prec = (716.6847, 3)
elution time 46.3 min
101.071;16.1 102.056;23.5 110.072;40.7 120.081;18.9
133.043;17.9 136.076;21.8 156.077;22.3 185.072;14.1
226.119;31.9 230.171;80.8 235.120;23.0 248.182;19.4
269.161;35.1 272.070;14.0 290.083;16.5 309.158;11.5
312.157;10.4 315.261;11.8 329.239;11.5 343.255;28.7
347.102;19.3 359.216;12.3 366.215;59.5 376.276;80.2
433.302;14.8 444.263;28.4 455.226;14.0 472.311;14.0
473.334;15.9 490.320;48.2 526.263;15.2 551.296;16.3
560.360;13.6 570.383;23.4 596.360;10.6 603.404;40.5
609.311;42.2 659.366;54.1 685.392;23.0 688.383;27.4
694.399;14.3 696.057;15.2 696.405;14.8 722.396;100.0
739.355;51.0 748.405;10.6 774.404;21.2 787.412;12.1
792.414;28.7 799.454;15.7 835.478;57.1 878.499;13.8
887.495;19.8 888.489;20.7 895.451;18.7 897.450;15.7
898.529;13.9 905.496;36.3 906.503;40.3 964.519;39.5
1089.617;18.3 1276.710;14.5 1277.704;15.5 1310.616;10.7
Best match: (tmt)-DTYIIEC(cam)EGVGMANPHL (0.99)
Mods: a TMT 6/10/11-plex tag on the N-terminus and carbamidomethylation on C7
Formula: C90[13C]4H147N22[15N]O30S2
Cleavages seen: 10 of 16
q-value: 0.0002
Organism: Rattus norvegicus
Precursor neutral mass: 2147.032 Da
Residues the ladder does not order: D1-Y3, C7-E8, G11-M12, A13-N14, H16-L17
Fragment ions: 722.396 is b4, 230.171 is intact tag, 366.215 is y3, 835.478 is b5, 739.355 is y7, 609.311 is b3, 110.072 is imm. H, 964.519 is b6, 269.161 is y2, 102.056 is imm. E, 136.076 is imm. Y, 347.102 is internal-C(cam)EG, 895.451 is y9, 133.043 is imm. C(cam), 551.296 is y5, 694.399 is a4, 1310.616 is b9

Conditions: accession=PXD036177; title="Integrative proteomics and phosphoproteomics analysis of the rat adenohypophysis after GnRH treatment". The sample was prepared from Rattus norvegicus. Sample details: material: adenohypophysis; multiplexed conditions: negative control and GnRH (gonadorelin) treated. Proteolysis was carried out with trypsin. Acquisition: HCD on Q Exactive HF.